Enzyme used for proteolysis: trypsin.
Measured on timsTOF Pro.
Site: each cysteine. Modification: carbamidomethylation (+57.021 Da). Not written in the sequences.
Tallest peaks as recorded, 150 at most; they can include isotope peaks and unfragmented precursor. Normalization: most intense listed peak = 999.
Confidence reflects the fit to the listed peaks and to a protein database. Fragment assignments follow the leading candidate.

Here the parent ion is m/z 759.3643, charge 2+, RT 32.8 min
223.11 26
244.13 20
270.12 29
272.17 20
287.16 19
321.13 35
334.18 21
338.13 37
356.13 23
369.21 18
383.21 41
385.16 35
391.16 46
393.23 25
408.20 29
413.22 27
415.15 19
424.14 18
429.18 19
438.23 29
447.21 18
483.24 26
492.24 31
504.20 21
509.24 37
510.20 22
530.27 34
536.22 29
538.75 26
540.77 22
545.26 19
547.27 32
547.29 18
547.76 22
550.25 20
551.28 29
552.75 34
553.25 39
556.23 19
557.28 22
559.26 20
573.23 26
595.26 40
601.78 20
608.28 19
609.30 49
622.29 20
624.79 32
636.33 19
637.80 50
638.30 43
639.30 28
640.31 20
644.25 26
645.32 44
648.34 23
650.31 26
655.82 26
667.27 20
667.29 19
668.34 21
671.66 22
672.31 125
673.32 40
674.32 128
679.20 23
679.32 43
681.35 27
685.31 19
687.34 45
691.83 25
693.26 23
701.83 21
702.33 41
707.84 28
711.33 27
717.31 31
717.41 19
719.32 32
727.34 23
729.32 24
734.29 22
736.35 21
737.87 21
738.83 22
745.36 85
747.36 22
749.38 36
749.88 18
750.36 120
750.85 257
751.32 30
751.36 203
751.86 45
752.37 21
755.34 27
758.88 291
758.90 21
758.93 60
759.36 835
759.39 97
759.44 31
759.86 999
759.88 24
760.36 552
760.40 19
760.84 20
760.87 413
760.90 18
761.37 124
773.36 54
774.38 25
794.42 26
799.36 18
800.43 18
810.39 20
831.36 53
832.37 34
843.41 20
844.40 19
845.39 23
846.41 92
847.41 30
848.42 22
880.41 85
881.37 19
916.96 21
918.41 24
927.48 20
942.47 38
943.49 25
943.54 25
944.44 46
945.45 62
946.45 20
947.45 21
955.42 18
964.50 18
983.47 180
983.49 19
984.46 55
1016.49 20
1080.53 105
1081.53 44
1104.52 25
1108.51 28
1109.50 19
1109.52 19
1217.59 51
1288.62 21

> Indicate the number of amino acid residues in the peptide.
15 residues in total.

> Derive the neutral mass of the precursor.
1516.714 Da, calculated as (m/z − 1.00728) × 2.

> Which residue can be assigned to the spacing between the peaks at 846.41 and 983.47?
Observed 137.06, residue mass 137.06, matched to histidine (H).

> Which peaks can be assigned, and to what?
y3 270.12
y4 383.21
y5 530.27
y7 674.32
y8 745.36
y9 846.41
y10 983.47
y10++ 492.24
y12++ 637.80
y13++ 687.34
b3 244.13
b6 672.31
b7 773.36
b8 844.40
b12++ 624.79
y8-H2O 727.34
y10-H2O++ 483.24
y11-H2O++ 547.27
y11-NH3++ 547.76
b7-H2O 755.34
b11-H2O++ 559.26
b13-NH3 1288.62
precursor-H2O++ 750.36
precursor-NH3++ 750.85
precursor++ 759.36
y12++ 13C 638.30
b6 13C 673.32
precursor-NH3++ 13C 751.36
precursor-NH3++ 13C2 751.86
precursor++ 13C 759.86
precursor++ 13C2 760.36
precursor++ 13C3 760.87
y9 13C 847.41
y9 13C2 848.42
y10 13C 984.46

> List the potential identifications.
SGVYQHTAGSFLGGH [0.99]

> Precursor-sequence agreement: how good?
Referenced to the computed m/z of 759.3602, the error is +5.4 ppm.

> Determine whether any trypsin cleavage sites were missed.
It has none.

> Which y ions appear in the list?
y3, y4, y5, y7, y8, y9, y10, y12 and y13.